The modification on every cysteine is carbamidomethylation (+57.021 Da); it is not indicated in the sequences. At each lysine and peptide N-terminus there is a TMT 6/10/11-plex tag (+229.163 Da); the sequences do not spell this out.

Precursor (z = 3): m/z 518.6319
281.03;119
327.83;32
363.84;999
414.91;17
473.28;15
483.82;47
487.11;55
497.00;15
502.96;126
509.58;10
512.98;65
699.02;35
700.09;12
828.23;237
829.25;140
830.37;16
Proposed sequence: QRPDPNSGPK
Match confidence: 90%
Modifications: only the fixed ones
Molecular formula: C61[13C]8H114N18[15N]2O20
Monoisotopic mass: 1552.8727 Da
Precursor error: +0.7 ppm
Intensity explained: 72%
Backbone bonds with an ion: 2 of 9
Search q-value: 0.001
Organism: Mus musculus
Observed mass: 1552.874 Da
Ions assigned:
281.03;119 [?]
327.83;32 [?]
363.84;999 [b4(2+)]
414.91;17 [?]
473.28;15 [y2]
483.82;47 [?]
487.11;55 [?]
497.00;15 [?]
502.96;126 [?]
509.58;10 [?]
512.98;65 [?]
699.02;35 [?]
700.09;12 [?]
828.23;237 [y6]
829.25;140 [y6 13C]
830.37;16 [?]

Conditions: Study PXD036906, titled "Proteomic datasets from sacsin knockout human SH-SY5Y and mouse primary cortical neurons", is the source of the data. The sample under study is from Mus musculus. Protein cleavage by trypsin. The data were collected using CID fragmentation. Low-resolution MS/MS; allow 0.5 m/z on fragment masses.